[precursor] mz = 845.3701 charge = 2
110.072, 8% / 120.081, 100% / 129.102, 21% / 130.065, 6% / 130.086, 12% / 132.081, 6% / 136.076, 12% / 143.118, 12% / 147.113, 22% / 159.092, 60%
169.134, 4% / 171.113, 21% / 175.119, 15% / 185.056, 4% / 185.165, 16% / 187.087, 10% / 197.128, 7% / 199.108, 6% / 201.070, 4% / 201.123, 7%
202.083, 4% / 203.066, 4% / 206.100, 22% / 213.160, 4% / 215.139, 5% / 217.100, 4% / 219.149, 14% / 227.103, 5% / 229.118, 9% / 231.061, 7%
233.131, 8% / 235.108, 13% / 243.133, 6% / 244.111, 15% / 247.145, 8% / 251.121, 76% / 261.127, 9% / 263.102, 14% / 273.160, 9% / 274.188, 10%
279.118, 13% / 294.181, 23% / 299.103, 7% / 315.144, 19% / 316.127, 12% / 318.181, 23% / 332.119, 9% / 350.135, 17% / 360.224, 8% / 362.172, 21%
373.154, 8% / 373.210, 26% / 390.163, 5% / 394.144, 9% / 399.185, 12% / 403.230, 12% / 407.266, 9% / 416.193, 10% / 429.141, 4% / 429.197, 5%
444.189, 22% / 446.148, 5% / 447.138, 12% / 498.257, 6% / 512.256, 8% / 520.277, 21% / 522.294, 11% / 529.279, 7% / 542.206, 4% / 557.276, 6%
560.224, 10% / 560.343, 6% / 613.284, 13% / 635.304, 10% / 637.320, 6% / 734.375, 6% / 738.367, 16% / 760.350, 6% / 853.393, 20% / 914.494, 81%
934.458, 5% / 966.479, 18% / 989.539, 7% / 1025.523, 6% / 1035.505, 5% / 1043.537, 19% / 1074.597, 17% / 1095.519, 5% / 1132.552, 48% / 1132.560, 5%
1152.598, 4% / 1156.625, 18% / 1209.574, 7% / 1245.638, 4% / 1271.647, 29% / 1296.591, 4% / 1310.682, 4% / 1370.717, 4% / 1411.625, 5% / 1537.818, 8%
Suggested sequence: MFDSNELDTDDIFK (99%)
Modified residues: none
Theoretical neutral mass: 1688.7240 Da
Mass error: +1.0 ppm
Species: Spodoptera frugiperda
Precursor neutral mass: 1688.726 Da
Order not shown by the fragments: M1-F2
Fragment matches: 120.081: imm. F, 129.102: y1-H2O, 130.086: y1-NH3, 147.113: y1, 251.121: a2, 279.118: b2, 294.181: y2, 350.135: internal-FDS, 394.144: b3, 407.266: y3, 447.138: internal-DTDD, 522.294: y4, 637.320: y5, 738.367: y6, 853.393: y7, 966.479: y8, 1095.519: y9, 1209.574: y10, 1296.591: y11, 1411.625: y12

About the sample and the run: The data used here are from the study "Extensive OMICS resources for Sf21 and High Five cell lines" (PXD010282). The study's record names Spodoptera frugiperda and Trichoplusia ni. Sample conditions: strain: Sf21; material: cells; extract: tryptic peptides, high pH reversed-phase prefractionated; method: MaxQuant Andromeda peak list, HCD FTMS. The sample was digested using trypsin. The software merged each recognised isotope cluster into one peak at charge 1.